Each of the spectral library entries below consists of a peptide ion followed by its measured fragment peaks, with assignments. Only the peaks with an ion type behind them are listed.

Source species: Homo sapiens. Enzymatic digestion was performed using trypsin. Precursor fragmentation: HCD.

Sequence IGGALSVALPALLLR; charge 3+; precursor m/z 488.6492
141.102|9 <internal-PA-CO>
169.098|12 <internal-PA>
171.114|3 <b2>
175.120|16 <y1>
186.088|3 <internal-GGA>
228.135|3 <b3>
271.177|7 <y2-NH3>
282.182|10 <internal-ALP>
288.204|4 <y2>
299.172|7 <b4>
341.735|24 <y6++>
353.218|6 <internal-ALPA>
384.260|4 <y3-NH3>
395.268|6 <internal-LPAL>
401.289|7 <y3>
412.254|2 <b5>
481.280|7 <b6-H2O>
499.289|3 <b6>
508.352|3 <internal-PALLL>
514.373|20 <y4>
580.345|6 <b7-H2O>
585.410|25 <y5>
598.359|4 <b7>
651.384|5 <b8-H2O>
665.438|4 <y6-NH3>
669.397|2 <b8>
682.463|100 <y6>
795.553|6 <y7>
866.579|7 <y8>
Probability correct: 0.99

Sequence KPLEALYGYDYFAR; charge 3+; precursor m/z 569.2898
102.056|3 <imm(E)>
120.081|18 <imm(F)>
136.076|100 <imm(Y)>
175.120|12 <y1>
183.150|6 <internal-PL-CO>
193.098|42 <internal-YG-CO>
211.144|3 <internal-PL>
221.092|11 <internal-YG>
229.131|3 <y2-NH3>
246.157|5 <y2>
251.103|7 <internal-YD-CO>
261.161|10 <b5-H2O++>
279.099|3 <internal-YD>
336.120|3 <internal-GYD>
340.187|6 <internal-PLE>
393.226|12 <y3>
411.225|7 <internal-PLEA>
539.322|9 <b5>
556.290|22 <y4>
652.407|23 <b6>
671.316|28 <y5>
834.377|8 <y6>
872.496|9 <b8>
891.400|21 <y7>
1054.467|3 <y8>
1150.567|3 <b10>
Probability correct: 0.99

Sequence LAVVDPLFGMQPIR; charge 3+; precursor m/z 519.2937
101.072|9 <imm(Q)>
104.053|19 <imm(M)>
120.081|100 <imm(F)>
143.119|4 <internal-AV-CO>
157.134|18 <a2>
171.113|4 <internal-AV>
175.120|25 <y1>
183.150|15 <internal-PL-CO>
185.129|25 <b2>
189.071|5 <internal-GM>
211.144|15 <internal-PL>
284.197|15 <b3>
314.172|12 <y5-NH3++>
326.172|8 <internal-DPL>
368.229|16 <y3-NH3>
385.256|42 <y3>
480.284|8 <b5-H2O>
495.303|5 <y4-H2O>
496.287|13 <y4-NH3>
498.296|12 <b5>
513.317|23 <y4>
595.351|9 <b6>
644.362|21 <y5>
701.379|81 <y6>
708.431|11 <b7>
831.425|5 <y7-NH3>
848.447|77 <y7>
1058.582|10 <y9>
1173.615|5 <y10>
Probability correct: 0.99

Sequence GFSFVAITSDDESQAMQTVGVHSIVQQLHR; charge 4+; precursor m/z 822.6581
101.072|33 <imm(Q)>
104.053|22 <imm(M)>
120.081|100 <imm(F)>
175.119|52 <y1>
177.102|68 <a2>
205.099|42 <b2>
274.120|38 <b3-H2O>
292.127|40 <b3>
334.175|23 <internal-SFV>
421.184|36 <b4-H2O>
425.268|26 <y3>
559.315|36 <y9++>
609.310|27 <b6>
681.382|30 <y5>
737.420|43 <y13++>
792.941|27 <y14-NH3++>
866.968|92 <y15++>
902.483|61 <y16++>
902.988|74 <y16++ isotope>
957.998|38 <y17-NH3++>
966.508|50 <y17++>
980.560|56 <y8>
1010.033|57 <y18++>
1117.619|55 <y9>
1132.062|37 <y20++>
1189.573|25 <y21++>
1273.727|36 <y11>
Probability correct: 0.99